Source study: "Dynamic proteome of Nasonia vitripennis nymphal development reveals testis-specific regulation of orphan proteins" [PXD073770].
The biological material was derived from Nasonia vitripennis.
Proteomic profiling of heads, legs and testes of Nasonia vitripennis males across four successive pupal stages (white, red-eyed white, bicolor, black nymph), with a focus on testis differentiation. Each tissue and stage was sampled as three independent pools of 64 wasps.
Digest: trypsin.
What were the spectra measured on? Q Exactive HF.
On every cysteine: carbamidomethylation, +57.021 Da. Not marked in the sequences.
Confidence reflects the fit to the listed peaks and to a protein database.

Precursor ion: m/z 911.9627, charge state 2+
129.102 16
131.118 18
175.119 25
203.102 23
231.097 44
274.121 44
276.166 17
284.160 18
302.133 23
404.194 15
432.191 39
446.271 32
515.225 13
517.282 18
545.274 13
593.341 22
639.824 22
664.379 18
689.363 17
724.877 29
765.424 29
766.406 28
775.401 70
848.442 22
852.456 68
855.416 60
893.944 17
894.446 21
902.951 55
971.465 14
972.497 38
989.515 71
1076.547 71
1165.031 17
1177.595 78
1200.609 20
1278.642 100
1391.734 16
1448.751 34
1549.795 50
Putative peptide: ICTGLTTSHSTAFGITR [0.99]
Chemical formula: C77H127N23O26S
Precursor mass error: +3.6 ppm
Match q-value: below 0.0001
Organism: Nasonia vitripennis
Precursor neutral mass: 1821.911 Da
Residues whose order the peaks leave open: G14-I15
Fragment assignments: [(175.119, "y1"), (276.166, "y2"), (446.271, "y4"), (593.341, "y5"), (664.379, "y6"), (765.424, "y7"), (852.456, "y8"), (989.515, "y9"), (1076.547, "y10"), (1177.595, "y11"), (1278.642, "y12"), (639.824, "y12^2"), (1391.734, "y13"), (1448.751, "y14"), (724.877, "y14^2"), (1549.795, "y15"), (775.401, "y15^2"), (855.416, "y16^2"), (274.121, "b2"), (432.191, "b4"), (545.274, "b5"), (971.465, "b9"), (972.497, "y9-NH3"), (404.194, "a4"), (517.282, "a5"), (902.951, "p-H2O^2"), (203.102, "TT internal")]